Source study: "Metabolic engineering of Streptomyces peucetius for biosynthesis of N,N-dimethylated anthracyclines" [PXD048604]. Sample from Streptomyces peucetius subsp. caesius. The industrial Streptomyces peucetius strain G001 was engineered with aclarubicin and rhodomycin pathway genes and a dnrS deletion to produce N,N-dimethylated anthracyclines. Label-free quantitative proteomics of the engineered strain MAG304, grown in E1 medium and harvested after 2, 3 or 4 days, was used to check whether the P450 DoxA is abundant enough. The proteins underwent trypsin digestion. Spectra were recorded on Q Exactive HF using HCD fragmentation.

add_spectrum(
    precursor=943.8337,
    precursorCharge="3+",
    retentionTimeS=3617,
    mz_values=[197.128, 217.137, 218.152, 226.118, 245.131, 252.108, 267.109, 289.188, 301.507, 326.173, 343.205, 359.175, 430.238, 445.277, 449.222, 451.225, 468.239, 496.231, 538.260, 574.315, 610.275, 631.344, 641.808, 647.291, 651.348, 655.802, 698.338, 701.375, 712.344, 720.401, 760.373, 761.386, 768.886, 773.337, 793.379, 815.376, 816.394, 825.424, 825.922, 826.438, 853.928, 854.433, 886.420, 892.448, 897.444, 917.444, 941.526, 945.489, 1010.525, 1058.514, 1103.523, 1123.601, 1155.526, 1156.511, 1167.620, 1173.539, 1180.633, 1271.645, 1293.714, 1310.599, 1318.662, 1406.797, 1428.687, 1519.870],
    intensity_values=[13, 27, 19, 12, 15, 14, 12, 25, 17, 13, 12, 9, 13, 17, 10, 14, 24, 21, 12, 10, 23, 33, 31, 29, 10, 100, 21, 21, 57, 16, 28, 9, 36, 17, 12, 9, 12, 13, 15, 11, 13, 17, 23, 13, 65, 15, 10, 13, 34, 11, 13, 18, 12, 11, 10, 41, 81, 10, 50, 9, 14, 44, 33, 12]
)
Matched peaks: a2 (217.14) | y2 (218.15) | b2 (245.13) | int(NH) (252.11) | int(EH) (267.11) | y3 (289.19) | b3 (359.18) | y5 (445.28) | y9(2+) (449.22) | a4 (468.24) | b4 (496.23) | y6 (574.32) | b5 (610.28) | y7 (631.34) | b11-NH3(2+) (647.29) | b11(2+) (655.80) | b12(2+) (712.34) | y8 (760.37) | b13(2+) (768.89) | b6 (773.34) | b14(2+) (825.42) | b14(2+) 13C (825.92) | b15(2+) (853.93) | b15(2+) 13C (854.43) | b7 (886.42) | y9 (897.44) | y10 (1010.53) | y11 (1123.60) | b10-H2O (1155.53) | b10-NH3 (1156.51) | y22(2+) (1167.62) | b10 (1173.54) | y12 (1180.63) | y13 (1293.71) | b11 (1310.60) | y14 (1406.80) | y15 (1519.87)
Candidates, best first:
* MLNHNYIGTEHILLGLIHEGEGVAAK (confidence 0.99)
Modified residues: none
Elemental formula: C126H201N35O37S
Theoretical neutral mass: 2828.4643 Da
Precursor mass error: +5.3 ppm
Cleavages seen: 20 of 25
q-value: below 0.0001
Source protein: ATP-dependent Clp protease ATP-binding subunit (OGH68_20580, A0ABY6ICN5)
Species: Streptomyces peucetius
Precursor neutral mass: 2828.479 Da
Residues the ladder does not order: M1-L2, G8-E10, G22-V23, A25-K26